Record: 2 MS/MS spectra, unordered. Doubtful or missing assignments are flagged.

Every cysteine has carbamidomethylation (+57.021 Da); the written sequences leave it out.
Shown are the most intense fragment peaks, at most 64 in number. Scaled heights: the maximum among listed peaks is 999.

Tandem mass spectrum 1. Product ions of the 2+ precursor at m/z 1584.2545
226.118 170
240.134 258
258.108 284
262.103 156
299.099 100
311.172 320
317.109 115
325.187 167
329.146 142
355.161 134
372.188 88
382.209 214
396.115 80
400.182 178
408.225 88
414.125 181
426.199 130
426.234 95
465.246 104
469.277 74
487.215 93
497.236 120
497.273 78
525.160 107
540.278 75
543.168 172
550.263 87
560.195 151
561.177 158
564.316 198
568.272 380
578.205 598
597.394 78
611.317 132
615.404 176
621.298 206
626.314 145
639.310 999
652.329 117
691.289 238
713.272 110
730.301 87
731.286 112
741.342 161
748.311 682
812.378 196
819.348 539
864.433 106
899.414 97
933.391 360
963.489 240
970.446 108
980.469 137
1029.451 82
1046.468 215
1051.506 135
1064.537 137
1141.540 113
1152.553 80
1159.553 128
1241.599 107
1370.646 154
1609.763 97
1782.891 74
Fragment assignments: 262.10 y2, 578.21 y6, 691.29 y7, 748.31 y8, 819.35 y9, 933.39 y10, 1046.47 y11, 1159.55 y12, 329.15 b4, 400.18 b5, 497.24 b6, 568.27 b7, 639.31 b8, 963.49 b11, 1064.54 b12, 560.20 y6-H2O, 561.18 y6-NH3, 730.30 y8-H2O, 731.29 y8-NH3, 1029.45 y11-NH3, 1141.54 y12-H2O, 550.26 b7-H2O, 621.30 b8-H2O, 372.19 a5, 540.28 a7, 611.32 a8, 226.12 internal-PQ, 240.13 internal-APA, 258.11 internal-AGE, 299.10 internal-SDN-H2O, 311.17 internal-APAA, 317.11 internal-SDN, 325.19 internal-PQV, 355.16 internal-GEAP, 426.23 internal-PQVT, 465.25 internal-PAAPQ, 497.27 internal-PQVTA, 564.32 internal-PAAPQV, 626.31 internal-PQVTAE
Possible sequences:
1. AAGEAPAAPQVTAEDASASLAELLNAGLGGSDNE, 0.90
Modifications: none
Neutral mass: 3166.494 Da

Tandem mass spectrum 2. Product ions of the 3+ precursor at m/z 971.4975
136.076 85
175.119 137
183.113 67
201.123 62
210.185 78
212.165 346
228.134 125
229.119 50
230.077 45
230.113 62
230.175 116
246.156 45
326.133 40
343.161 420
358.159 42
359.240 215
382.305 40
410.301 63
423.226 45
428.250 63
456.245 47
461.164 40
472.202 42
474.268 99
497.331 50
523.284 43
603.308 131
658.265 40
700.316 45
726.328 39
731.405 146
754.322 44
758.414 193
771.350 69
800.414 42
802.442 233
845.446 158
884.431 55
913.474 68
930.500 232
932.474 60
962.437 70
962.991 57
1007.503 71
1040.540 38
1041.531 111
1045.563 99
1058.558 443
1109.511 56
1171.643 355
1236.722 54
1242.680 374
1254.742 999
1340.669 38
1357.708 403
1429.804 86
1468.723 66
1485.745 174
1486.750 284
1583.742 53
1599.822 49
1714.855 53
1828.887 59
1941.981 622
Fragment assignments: none
Possible sequences: unidentified
Neutral mass: 2911.471 Da

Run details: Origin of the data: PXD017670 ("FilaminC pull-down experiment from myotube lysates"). C2 myotube lysate incubated with Ni-NTA beads carrying His-tagged FLNc d1-3 or d18-21; elution in Laemmli buffer, SDS-PAGE, one band per lane, in-gel tryptic digest; nano-LC (µPAC C18, 1 h gradient) on Q Exactive Plus, HCD. Recorded for this sample: organism: Mus musculus; strain: C2 myotubes; material: myotube lysate pull-down eluate (gel band). The digest was prepared with trypsin. These are deconvoluted peaks, so an ion of higher charge, the precursor included, can appear at its 1+ m/z.